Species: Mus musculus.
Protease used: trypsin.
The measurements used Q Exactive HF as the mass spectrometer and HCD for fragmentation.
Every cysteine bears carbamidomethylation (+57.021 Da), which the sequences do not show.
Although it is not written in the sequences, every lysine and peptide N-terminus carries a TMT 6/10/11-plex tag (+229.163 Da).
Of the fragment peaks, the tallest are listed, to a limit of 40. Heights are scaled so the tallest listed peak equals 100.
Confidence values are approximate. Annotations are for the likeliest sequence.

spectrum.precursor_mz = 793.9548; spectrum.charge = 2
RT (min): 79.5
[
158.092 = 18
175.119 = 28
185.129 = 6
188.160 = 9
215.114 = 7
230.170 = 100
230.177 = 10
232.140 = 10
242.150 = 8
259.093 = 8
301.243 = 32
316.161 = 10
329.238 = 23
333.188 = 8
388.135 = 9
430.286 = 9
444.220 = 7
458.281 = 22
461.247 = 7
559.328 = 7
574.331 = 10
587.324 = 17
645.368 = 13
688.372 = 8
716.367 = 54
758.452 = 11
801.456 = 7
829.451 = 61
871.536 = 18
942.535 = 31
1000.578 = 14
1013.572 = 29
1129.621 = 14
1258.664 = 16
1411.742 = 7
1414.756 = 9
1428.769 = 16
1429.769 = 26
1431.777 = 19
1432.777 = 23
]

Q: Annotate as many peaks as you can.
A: 175.119 = y1, 232.140 = y2, 333.188 = y3, 461.247 = y4, 574.331 = y5, 645.368 = y6, 758.452 = y7, 871.536 = y8, 1000.578 = y9, 1129.621 = y10, 1258.664 = y11, 329.238 = b1, 458.281 = b2, 587.324 = b3, 716.367 = b4, 829.451 = b5, 942.535 = b6, 1013.572 = b7, 158.092 = y1-NH3, 215.114 = y2-NH3, 316.161 = y3-NH3, 444.220 = y4-NH3, 301.243 = a1, 430.286 = a2, 559.328 = a3, 688.372 = a4, 801.456 = a5, 185.129 = LA internal, 242.150 = LQ internal, 259.093 = EE internal, 388.135 = EEE internal, 230.170 = tag ion

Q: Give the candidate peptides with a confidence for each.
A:
1. VEEELLALQTGR - 99%